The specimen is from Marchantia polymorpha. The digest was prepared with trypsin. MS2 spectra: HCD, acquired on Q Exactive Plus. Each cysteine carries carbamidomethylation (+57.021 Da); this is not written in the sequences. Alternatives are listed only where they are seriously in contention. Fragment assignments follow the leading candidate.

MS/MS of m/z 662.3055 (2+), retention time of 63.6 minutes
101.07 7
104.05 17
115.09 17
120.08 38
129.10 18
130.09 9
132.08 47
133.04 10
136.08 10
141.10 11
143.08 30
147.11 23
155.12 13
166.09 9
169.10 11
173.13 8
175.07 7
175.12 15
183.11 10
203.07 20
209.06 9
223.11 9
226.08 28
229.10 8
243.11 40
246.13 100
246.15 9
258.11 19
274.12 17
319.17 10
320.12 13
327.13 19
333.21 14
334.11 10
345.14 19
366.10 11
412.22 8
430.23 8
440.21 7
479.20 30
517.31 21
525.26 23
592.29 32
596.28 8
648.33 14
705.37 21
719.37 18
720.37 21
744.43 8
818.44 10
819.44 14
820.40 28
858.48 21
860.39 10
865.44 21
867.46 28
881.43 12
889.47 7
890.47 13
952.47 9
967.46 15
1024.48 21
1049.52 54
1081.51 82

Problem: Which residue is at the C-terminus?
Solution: R (arginine).

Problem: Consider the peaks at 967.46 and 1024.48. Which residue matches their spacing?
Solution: Observed difference: 57.02. Matching residue: glycine (G). Residue mass: 57.02.

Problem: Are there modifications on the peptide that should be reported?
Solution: No, nothing to report.

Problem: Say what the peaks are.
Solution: 101.07 is Imm-Q; 120.08 is Imm-F; 133.04 is Imm-C(cam); 175.12 is y1; 226.08 is b2-17; 243.11 is b2; 319.17 is y3; 479.20 is y4; 592.29 is y5; 596.28 is y11-18^2; 705.37 is y6; 820.40 is y7; 967.46 is y8; 1024.48 is y9; 1081.51 is y10

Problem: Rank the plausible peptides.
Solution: NQGGFDIICSGR 90%
Likely also present: GDFLAVAGGGSGSVK/2 at m/z 661.34, with 147.11 is y1; 320.12 is b3; 333.21 is y3; 648.33 is y8; 719.37 is y9; 818.44 is y10; 889.47 is y11